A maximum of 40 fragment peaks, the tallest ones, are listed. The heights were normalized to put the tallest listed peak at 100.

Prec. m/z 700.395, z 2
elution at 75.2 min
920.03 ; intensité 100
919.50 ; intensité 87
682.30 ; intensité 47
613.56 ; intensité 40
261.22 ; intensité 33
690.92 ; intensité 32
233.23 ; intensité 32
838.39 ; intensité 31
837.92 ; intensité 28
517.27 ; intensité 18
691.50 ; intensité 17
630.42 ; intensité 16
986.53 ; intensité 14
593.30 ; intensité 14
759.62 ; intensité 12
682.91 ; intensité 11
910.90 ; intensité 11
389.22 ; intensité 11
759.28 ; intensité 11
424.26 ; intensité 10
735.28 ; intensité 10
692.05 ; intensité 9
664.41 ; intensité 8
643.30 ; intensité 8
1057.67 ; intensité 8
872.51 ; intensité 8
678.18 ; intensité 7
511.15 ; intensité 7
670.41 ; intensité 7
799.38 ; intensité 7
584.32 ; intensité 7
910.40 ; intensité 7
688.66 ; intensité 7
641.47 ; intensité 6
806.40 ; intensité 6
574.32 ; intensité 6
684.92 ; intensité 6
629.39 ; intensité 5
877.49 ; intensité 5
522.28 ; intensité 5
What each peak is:
y3 389.22
y4 517.27
y5 630.42
y6 759.28
y7 872.51
y8 986.53
y9 1057.67
y10++ 593.30
b6 641.47
y10-H2O++ 584.32
b5-NH3 511.15
prec-H2O++ 690.92
Proposed sequence: LTQANLEIQTLR - near certain
Formula: C60H106N18O20; Monoisotopic mass: 1398.7831 Da; Explained intensity: 21%; Backbone bonds with an ion: 8 of 11; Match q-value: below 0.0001; Source protein: Uncharacterized protein (AB1Y20_021826, A0AB34JML6); Residues: 60-71; Taxon: Prymnesium parvum; Precursor neutral mass: 1398.775 Da; Residues whose order the peaks leave open: L1-T2, T10-R12

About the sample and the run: Derived from Prymnesium parvum. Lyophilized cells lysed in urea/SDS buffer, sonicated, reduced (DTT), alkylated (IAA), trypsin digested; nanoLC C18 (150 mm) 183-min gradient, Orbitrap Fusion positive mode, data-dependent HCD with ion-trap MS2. Sample conditions: strain: 12B1; material: lyophilized cell pellet; extract: tryptic peptides (urea/SDS lysate). Digestion enzyme: trypsin. MS instrument: Orbitrap Fusion | fragmentation: CID. Fragment masses are of low resolution, good to about 0.5 m/z.